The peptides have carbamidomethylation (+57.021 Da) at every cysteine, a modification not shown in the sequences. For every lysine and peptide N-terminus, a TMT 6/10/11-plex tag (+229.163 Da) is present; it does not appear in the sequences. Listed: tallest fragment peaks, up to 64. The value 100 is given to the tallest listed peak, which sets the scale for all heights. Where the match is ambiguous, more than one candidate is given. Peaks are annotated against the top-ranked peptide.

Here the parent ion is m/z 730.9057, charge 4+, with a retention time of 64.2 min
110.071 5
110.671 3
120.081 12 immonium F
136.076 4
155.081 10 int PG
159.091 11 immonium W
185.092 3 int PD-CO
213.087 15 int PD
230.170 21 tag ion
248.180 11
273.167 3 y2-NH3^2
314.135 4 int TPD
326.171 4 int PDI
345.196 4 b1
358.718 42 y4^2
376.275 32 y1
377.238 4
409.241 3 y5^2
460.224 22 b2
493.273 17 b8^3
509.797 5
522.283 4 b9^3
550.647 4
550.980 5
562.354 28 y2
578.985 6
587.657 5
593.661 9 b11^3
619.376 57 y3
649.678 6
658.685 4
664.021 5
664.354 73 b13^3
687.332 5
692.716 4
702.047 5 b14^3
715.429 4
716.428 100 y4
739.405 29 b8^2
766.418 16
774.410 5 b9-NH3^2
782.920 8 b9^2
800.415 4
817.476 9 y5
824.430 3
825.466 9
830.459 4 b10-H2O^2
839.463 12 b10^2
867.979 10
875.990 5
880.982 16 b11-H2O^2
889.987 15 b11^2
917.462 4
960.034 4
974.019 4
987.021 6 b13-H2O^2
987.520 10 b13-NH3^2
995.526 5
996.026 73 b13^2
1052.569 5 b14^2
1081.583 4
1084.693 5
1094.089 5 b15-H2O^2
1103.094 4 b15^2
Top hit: DDFRKELDSITPDITPGWK (99%)
Mods: only the fixed ones
Cleavages seen: 12 of 18
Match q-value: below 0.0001
Source protein: MICOS complex subunit Mic60 (Immt, Q8CAQ8)
Location: 366-384
Measured neutral mass: 2919.594 Da
Order not shown by the fragments: F3-D8, P12-D13

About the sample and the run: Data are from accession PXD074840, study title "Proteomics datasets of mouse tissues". Source species: Mus musculus. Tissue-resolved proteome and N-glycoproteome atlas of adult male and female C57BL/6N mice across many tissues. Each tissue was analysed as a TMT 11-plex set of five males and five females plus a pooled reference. Experimental condition: strain: C57BL/6N; sex: male and female mixed in TMT set. Digestion of the proteins employed trypsin. Spectra were acquired by HCD fragmentation; the instrument was Orbitrap Exploris 240.